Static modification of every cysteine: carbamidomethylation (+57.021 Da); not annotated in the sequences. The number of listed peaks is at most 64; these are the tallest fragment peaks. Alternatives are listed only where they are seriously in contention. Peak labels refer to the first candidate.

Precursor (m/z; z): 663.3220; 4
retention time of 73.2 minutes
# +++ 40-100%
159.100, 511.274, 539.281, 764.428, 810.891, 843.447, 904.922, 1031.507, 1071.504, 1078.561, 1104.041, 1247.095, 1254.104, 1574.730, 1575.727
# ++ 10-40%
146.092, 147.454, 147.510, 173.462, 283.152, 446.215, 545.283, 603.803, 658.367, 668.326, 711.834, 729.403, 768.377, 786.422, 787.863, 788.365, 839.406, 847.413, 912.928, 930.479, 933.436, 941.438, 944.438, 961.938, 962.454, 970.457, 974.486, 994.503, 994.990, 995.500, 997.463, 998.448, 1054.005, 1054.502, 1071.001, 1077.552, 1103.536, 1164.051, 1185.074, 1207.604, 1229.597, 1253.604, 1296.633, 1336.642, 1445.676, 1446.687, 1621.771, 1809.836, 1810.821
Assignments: 159.100 z1 +R, 511.274 z5, 764.428 z7 +RP, 1077.552 z10 +EPS, 539.281 z10 2+, 603.803 z11 2+ +E, 668.326 z12 2+ +E, 711.834 z13 2+ +S, 810.891 z15 2+ +TP, 839.406 z16 2+ +G, 904.922 z17 2+ +M, 933.436 z18 2+ +G, 961.938 z19 2+ +G, 997.463 z20 2+ +A, 1054.005 z21 2+ +L, 1103.536 z22 2+ +V, 1185.074 z23 2+ +Y, 1253.604 z24 2+ +H, 146.092 c1 +Q, 283.152 c2 +H, 446.215 c3 +Y, 545.283 c4 +V, 658.367 c5 +L, 729.403 c6 +A, 786.422 c7 +G, 843.447 c8 +G, 974.486 c9 +M, 1031.507 c10 +G, 1229.597 c12 +TP, 1445.676 c14 +SE, 1574.730 c15 +E, 787.863 c15 2+, 944.438 c18 2+ +EPS, 1071.001 c20 2+ +RP, 1247.095 c24 2+, 1078.561 z10+H, 1207.604 z11+H, 1336.642 z12+H, 1621.771 z15+H, 1809.836 z17+H, 788.365 c15 2+ isotope, 1054.502 z21 2+ isotope, 1071.504 c20 2+ isotope, 1104.041 z22 2+ isotope, 1254.104 z24 2+ isotope, 1446.687 c14 isotope, 1575.727 c15 isotope
Proposed sequence: QHYVLAGGMGTPSEEEPSRPSPAPR
Match confidence: 0.99
Formula: C113H176N34O38S; Calculated monoisotopic mass: 2649.2605 Da; Mass error: -0.6 ppm; Backbone bonds with an ion: 17 of 24; Protein match: Huntingtin-interacting protein 1-related protein (Hip1r, Q9JKY5); Residues: 1007-1031; Precursor neutral mass: 2649.259 Da

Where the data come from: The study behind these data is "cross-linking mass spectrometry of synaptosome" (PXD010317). Taxonomy: Mus musculus. Recorded for this sample: run type: fraction series; strain: C57BL/6; material: hippocampus; extract: synaptosome fraction; treatment: DSSO cross-linking; fraction: SCX fraction 18. The proteins were cleaved with trypsin. Instrument and fragmentation method: LTQ Orbitrap Elite, ETD.